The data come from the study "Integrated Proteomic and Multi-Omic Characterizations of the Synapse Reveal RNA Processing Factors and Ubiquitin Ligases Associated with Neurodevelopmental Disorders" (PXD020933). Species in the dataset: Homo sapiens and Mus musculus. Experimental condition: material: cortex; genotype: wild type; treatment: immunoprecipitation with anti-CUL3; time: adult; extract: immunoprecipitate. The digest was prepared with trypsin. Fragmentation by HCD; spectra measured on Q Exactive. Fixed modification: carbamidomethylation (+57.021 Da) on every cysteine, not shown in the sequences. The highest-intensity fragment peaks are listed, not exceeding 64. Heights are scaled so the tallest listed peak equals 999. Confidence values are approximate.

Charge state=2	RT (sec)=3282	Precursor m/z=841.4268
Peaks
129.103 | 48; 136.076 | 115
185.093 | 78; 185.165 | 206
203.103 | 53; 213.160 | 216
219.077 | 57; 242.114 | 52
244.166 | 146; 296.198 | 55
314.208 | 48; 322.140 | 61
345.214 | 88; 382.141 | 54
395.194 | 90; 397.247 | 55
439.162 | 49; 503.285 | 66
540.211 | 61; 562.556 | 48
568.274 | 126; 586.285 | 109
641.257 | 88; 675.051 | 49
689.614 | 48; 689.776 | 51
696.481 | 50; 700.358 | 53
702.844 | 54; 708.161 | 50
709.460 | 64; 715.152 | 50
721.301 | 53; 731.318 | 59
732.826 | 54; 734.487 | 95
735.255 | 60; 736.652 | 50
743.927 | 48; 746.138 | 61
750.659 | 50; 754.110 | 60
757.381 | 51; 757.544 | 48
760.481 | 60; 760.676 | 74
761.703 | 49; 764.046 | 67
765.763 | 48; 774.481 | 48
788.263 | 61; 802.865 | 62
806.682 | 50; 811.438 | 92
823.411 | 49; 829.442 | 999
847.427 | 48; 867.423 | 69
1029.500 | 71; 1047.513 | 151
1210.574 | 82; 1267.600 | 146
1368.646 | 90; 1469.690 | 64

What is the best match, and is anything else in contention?
VLTTGYW[+31.9898]PTQSATPK (probable)

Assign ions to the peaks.
y(2) (244.166), y(3) (345.214), y(5) (503.285), y(8) (829.442), y(9) (1047.513), y(10) (1210.574), y(11) (1267.600), y(12) (1368.646), y(13) (1469.690), b(2) (213.160), b(3) (314.208), y(1)-H2O (129.103), y(8)-H2O (811.438), y(9)-H2O (1029.500), b(3)-H2O (296.198), b(4)-H2O (397.247), a(2) (185.165), internal TT-H2O (185.093), internal TT (203.103), internal TGY (322.140), internal YW[+31.9898] (382.141), internal GYW[+31.9898] (439.162), internal TGYW[+31.9898] (540.211), internal PTQSAT (586.285), immonium Y (136.076)

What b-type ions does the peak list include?
b2 and b3.

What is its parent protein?
Cullin-3 (CUL3, Q13618, Homo sapiens), residues 507 to 521; number of other genes with the same peptide: 2.